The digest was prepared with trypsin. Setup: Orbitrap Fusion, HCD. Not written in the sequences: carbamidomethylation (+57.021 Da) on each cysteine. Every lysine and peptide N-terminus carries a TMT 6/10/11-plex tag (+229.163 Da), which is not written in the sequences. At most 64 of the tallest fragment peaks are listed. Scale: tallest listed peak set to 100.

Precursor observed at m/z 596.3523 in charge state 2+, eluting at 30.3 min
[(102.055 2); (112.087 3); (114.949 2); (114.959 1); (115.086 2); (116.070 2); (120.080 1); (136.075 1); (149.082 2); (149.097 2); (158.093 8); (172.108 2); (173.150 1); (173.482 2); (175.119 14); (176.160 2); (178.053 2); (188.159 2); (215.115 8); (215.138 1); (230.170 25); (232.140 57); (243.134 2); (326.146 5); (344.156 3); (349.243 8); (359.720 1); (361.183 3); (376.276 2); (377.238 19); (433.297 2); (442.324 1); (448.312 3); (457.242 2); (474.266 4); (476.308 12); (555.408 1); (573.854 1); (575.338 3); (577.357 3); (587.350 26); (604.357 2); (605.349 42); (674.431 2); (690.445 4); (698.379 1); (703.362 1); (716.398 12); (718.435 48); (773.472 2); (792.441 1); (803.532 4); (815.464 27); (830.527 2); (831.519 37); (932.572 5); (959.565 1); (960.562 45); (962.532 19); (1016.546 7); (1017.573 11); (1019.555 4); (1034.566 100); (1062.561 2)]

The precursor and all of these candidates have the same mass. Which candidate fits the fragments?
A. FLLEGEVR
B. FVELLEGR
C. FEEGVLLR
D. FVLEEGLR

Best fit: B

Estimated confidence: 99%
Ions assigned:
175.119 y1
232.140 y2
361.183 y3
474.266 y4
587.350 y5
716.398 y6
815.464 y7
377.238 b1
476.308 b2
605.349 b3
718.435 b4
831.519 b5
960.562 b6
1017.573 b7
158.093 y1-NH3
215.115 y2-NH3
344.156 y3-NH3
457.242 y4-NH3
698.379 y6-H2O
349.243 a1
448.312 a2
577.357 a3
932.572 a6
215.138 internal EL-CO
243.134 internal EL
102.055 E immonium
112.087 R-NH3 immonium
120.080 F immonium
230.170 intact tag